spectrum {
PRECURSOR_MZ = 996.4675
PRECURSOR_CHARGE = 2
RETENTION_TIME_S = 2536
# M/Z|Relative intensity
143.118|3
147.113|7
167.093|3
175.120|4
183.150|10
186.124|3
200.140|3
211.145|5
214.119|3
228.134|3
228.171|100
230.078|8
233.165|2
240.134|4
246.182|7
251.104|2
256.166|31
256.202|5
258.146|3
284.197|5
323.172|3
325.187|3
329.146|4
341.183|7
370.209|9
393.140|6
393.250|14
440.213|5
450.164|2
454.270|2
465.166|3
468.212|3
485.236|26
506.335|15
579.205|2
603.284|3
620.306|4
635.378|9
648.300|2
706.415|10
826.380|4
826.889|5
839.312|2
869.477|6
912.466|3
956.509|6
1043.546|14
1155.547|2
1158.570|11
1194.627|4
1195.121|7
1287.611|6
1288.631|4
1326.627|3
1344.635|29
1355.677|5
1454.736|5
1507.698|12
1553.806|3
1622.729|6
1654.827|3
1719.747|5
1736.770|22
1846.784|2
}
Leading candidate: (+57.02)-VVNDYGEDSSYAELFVK
Estimated confidence: low, 45%
Alternatives: none of these, low, 55%
Measured neutral mass: 1990.920 Da
Ions assigned:
m/z 147.11: y1
m/z 186.12: internal VN-28
m/z 214.12: internal VN
m/z 228.17: a2
m/z 230.08: internal ND
m/z 246.18: y2
m/z 251.10: internal SY
m/z 256.17: b2
m/z 329.15: internal VND
m/z 370.21: b3
m/z 393.14: internal NDY
m/z 393.25: y3
m/z 450.16: internal NDYG
m/z 465.17: internal DYGE
m/z 468.21: b4-17
m/z 485.24: b4
m/z 506.34: y4
m/z 620.31: a5
m/z 635.38: y5
m/z 648.30: b5
m/z 706.42: y6
m/z 869.48: y7
m/z 956.51: y8
m/z 1043.55: y9
m/z 1158.57: y10
m/z 1287.61: y11
m/z 1326.63: y12-18
m/z 1344.64: y12
m/z 1507.70: y13
m/z 1622.73: y14
m/z 1719.75: y15-17
m/z 1736.77: y15

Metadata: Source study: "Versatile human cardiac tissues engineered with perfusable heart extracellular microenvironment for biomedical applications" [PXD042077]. Sample organism: Sus scrofa domesticus. The sample: material: decellularized heart extracellular matrix hydrogel. The protease here was trypsin. Fragmentation: HCD; instrument: Q Exactive HF.